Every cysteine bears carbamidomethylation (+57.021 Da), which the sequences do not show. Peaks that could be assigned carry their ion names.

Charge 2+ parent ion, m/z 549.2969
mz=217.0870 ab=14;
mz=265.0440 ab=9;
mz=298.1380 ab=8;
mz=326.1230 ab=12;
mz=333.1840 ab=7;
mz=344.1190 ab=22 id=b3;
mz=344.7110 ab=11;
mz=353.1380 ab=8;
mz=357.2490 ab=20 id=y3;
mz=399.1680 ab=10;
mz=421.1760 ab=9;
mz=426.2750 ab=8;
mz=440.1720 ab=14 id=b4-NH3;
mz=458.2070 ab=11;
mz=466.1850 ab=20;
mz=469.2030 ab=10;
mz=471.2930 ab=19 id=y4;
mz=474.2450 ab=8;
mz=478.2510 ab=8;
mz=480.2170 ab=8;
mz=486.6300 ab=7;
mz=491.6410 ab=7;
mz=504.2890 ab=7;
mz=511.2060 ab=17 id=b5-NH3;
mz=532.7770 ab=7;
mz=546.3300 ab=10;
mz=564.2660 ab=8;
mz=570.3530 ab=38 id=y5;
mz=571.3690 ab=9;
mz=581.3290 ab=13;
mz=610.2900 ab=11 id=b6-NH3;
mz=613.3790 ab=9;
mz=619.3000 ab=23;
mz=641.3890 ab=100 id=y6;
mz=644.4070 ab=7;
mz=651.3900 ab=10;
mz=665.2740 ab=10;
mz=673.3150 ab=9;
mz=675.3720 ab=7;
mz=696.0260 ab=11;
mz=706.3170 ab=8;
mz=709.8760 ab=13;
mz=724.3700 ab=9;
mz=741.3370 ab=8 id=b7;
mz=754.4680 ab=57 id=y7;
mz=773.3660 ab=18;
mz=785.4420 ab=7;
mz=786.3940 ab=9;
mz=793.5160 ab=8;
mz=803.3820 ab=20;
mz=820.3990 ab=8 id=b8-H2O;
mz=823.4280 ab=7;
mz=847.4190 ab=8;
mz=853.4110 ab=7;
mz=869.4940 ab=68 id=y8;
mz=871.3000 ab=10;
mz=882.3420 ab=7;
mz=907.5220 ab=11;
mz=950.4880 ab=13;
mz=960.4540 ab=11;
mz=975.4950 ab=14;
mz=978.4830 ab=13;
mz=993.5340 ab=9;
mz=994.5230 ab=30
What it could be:
1) NNDLAVNPIK (confidence 99%)
Chemical formula: C47H80N14O16 | Theoretical neutral mass: 1096.5877 Da | Precursor error: -7.7 ppm | Matched intensity: 41% | Backbone bonds with an ion: 6 of 9 | Observed mass: 1096.579 Da | Order not fixed by the main ion series: P8-K10

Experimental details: For digestion, trypsin was used. Instrument used: timsTOF Pro.